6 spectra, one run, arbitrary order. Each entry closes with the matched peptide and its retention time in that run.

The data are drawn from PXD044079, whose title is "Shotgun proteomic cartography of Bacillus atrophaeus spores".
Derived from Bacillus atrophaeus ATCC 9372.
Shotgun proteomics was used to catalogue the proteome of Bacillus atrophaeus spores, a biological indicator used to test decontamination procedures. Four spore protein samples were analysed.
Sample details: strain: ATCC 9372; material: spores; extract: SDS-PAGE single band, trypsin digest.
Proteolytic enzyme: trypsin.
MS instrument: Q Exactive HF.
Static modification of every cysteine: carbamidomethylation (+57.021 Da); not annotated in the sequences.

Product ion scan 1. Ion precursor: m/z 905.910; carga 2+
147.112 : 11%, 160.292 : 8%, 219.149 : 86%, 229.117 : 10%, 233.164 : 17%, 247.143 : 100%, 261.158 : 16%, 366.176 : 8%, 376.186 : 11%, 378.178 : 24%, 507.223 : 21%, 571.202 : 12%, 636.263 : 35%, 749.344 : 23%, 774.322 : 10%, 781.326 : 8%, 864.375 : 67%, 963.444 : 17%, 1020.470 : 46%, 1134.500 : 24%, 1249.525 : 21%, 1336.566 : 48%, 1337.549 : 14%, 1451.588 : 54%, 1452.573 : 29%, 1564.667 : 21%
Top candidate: VFIDSDNGVDIEECAK (0.99)
Peak identities:
147.112 → y1
378.178 → y3
507.223 → y4
636.263 → y5
749.344 → y6
864.375 → y7
963.444 → y8
1020.470 → y9
1134.500 → y10
1249.525 → y11
1336.566 → y12
1451.588 → y13
1564.667 → y14
247.143 → b2
774.322 → b7-NH3
219.149 → a2
229.117 → int. ID
233.164 → int. FI-CO
261.158 → int. FI
376.186 → int. FID
Retention time: 86.3 min

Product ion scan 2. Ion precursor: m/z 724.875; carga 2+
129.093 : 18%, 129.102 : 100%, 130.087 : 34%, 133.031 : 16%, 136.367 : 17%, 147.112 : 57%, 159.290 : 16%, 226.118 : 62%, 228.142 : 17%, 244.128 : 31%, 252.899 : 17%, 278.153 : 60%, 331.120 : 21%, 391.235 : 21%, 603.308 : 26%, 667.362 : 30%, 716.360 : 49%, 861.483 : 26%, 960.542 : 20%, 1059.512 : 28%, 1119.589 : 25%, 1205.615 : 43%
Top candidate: DKSEQLNKDIMK (0.99)
Peak identities:
147.112 → y1
278.153 → y2
391.235 → y3
861.483 → y7
1205.615 → y10
603.308 → y10++
667.362 → y11++
244.128 → b2
129.102 → y1-H2O
130.087 → y1-NH3
226.118 → b2-H2O
716.360 → precursor-NH3++
Retention time: 33.0 min

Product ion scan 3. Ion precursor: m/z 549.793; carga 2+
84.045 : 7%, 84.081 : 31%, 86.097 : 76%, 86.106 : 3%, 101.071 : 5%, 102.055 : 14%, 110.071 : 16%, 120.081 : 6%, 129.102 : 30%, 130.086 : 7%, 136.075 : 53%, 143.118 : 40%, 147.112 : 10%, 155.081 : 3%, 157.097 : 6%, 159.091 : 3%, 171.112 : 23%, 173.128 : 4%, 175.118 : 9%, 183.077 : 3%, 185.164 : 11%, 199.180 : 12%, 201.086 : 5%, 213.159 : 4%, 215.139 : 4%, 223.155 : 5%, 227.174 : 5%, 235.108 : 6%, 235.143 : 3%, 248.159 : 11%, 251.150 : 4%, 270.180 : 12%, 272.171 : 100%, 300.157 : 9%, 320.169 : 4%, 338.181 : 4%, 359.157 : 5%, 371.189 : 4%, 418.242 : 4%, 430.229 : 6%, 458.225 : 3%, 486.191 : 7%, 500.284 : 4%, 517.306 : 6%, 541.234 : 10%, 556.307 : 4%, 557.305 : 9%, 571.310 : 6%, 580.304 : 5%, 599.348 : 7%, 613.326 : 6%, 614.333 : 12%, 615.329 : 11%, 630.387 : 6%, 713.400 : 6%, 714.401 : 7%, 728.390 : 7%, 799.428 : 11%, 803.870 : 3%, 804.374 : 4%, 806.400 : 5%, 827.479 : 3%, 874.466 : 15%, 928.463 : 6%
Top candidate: GIEAEVLDPR (0.99)
Peak identities:
175.118 → y1
272.171 → y2
500.284 → y4
599.348 → y5
728.390 → y6
799.428 → y7
928.463 → y8
171.112 → b2
300.157 → b3
371.189 → b4
143.118 → a2
183.077 → int. EA-H2O
185.164 → int. VL-CO
201.086 → int. EA
213.159 → int. VL
84.045 → imm(E-H2O)
86.097 → imm(L/I)
102.055 → imm(E)
Retention time: 75.1 min

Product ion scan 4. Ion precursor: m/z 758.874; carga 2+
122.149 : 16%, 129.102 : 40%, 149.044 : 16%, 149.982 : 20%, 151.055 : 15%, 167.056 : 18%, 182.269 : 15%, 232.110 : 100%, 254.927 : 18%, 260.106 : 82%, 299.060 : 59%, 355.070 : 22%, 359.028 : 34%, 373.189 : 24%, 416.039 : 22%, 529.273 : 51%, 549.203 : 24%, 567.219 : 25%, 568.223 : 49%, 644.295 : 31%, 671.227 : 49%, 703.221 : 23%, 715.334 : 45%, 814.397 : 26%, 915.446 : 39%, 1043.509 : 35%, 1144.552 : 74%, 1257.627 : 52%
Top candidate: CVITGATVADGEAPR (0.99)
Peak identities:
529.273 → y5
644.295 → y6
715.334 → y7
814.397 → y8
915.446 → y9
1043.509 → y11
1144.552 → y12
1257.627 → y13
260.106 → b2
373.189 → b3
232.110 → a2
Retention time: 59.6 min

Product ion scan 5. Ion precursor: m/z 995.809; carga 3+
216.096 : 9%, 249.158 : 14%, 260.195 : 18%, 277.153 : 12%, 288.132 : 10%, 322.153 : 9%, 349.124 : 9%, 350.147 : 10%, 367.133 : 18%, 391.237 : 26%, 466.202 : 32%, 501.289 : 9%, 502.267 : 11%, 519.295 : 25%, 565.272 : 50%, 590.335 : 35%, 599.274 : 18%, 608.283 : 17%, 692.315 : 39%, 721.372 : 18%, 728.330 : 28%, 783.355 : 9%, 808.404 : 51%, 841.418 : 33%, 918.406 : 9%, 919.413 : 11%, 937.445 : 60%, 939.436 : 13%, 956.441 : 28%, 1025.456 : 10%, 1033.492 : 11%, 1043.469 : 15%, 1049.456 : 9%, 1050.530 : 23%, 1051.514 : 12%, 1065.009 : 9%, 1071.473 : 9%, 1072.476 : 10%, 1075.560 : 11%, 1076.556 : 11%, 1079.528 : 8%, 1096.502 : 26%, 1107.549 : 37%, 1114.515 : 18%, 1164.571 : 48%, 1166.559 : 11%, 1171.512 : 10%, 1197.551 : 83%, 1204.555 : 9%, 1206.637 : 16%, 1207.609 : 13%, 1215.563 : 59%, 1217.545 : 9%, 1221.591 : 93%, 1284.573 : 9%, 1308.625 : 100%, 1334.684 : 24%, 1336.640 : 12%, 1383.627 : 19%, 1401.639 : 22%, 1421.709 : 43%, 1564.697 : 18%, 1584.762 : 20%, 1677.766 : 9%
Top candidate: NDHVVYLDSATWYLSGGGLESMAQMIK (0.99)
Peak identities:
260.195 → y2
391.237 → y3
519.295 → y4
590.335 → y5
721.372 → y6
808.404 → y7
937.445 → y8
1050.530 → y9
1107.549 → y10
1164.571 → y11
1221.591 → y12
1308.625 → y13
1421.709 → y14
1584.762 → y15
367.133 → b3
466.202 → b4
565.272 → b5
728.330 → b6
841.418 → b7
956.441 → b8
1043.469 → b9
1114.515 → b10
1215.563 → b11
608.283 → b11++
1401.639 → b12
1564.697 → b13
502.267 → y4-NH3
1033.492 → y9-NH3
1204.555 → y12-NH3
349.124 → b3-H2O
1025.456 → b9-H2O
1096.502 → b10-H2O
1197.551 → b11-H2O
599.274 → b11-H2O++
1383.627 → b12-H2O
692.315 → b12-H2O++
249.158 → int. YL-CO
277.153 → int. YL
288.132 → int. TW
322.153 → int. WY-CO
350.147 → int. WY
Retention time: 118.8 min

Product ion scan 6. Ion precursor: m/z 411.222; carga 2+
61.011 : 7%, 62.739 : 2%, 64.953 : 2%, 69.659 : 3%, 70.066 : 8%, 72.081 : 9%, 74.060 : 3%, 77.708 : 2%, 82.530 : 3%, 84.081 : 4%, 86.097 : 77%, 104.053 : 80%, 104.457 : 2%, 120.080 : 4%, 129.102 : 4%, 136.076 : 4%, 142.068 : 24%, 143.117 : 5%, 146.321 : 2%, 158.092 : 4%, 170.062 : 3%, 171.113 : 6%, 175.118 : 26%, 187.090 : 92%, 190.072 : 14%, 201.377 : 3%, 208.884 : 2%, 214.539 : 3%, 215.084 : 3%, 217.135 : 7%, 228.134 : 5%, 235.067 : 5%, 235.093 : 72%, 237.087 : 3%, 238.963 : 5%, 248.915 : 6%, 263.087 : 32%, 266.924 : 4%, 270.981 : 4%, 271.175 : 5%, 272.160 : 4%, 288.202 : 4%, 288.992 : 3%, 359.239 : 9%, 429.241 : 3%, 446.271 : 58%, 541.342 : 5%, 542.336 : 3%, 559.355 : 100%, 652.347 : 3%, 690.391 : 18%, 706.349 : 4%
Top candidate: MMLSALR (0.99)
Peak identities:
175.118 → y1
288.202 → y2
359.239 → y3
446.271 → y4
559.355 → y5
690.391 → y6
263.087 → b2
158.092 → y1-NH3
271.175 → y2-NH3
429.241 → y4-NH3
541.342 → y5-H2O
235.093 → a2
272.160 → int. LSA
86.097 → imm(L/I)
104.053 → imm(M)
Retention time: 68.4 min